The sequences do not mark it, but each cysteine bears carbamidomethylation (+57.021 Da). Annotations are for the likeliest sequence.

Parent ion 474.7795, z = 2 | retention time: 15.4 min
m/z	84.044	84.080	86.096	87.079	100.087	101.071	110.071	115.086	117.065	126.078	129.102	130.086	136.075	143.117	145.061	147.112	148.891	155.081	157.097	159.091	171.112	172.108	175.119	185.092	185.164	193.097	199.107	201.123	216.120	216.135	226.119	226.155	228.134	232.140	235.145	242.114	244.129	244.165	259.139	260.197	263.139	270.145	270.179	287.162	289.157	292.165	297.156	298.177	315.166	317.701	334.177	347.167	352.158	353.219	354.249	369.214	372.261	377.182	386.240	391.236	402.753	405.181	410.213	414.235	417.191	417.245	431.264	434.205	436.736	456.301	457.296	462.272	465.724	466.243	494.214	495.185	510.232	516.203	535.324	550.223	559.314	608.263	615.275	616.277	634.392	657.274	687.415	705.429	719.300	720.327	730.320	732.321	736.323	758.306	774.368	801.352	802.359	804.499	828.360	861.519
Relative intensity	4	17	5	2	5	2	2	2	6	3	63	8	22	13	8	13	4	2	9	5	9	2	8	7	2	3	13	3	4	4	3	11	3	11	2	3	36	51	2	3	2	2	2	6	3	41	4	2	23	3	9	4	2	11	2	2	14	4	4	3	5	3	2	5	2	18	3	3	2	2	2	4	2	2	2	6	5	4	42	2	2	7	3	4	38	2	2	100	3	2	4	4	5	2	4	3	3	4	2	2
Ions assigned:
mz,ion
147.112,y1
244.165,y2
372.261,y3
535.324,y4
634.392,y5
317.701,y5^2
705.429,y6
353.219,y6^2
804.499,y7
402.753,y7^2
861.519,y8
431.264,y8^2
145.061,b2
244.129,b3
315.166,b4
414.235,b5
129.102,y1-H2O
130.086,y1-NH3
226.155,y2-H2O
354.249,y3-H2O
226.119,b3-H2O
297.156,b4-H2O
117.065,a2
216.135,a3
386.240,a5
143.117,internal-VA-CO
157.097,internal-GV
171.112,internal-VA
228.134,internal-GVA
235.145,internal-VY-CO
263.139,internal-VY
270.179,internal-VAV
292.165,internal-YK
334.177,internal-AVY
391.236,internal-VYK
462.272,internal-AVYK
84.080,imm. K-NH3
136.075,imm. Y
Leading candidate: SGVAVYKPK 99%
PTMs: none | Formula: C44H73N11O12 | From protein: Protein LOW PSII ACCUMULATION 3 (KIW84_076939, A0A9D4W0I5) | Position in protein: 64-72 | Taxon: Pisum sativum | Residues the ladder does not order: none

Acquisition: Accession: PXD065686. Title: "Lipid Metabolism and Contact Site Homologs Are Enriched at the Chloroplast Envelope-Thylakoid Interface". The material is from Lathyrus oleraceus. Sample conditions: material: chloroplast membrane fraction; extract: sucrose gradient membrane fraction, in-gel tryptic digest. The protein sample was treated with trypsin for digestion. MS used: Orbitrap Eclipse.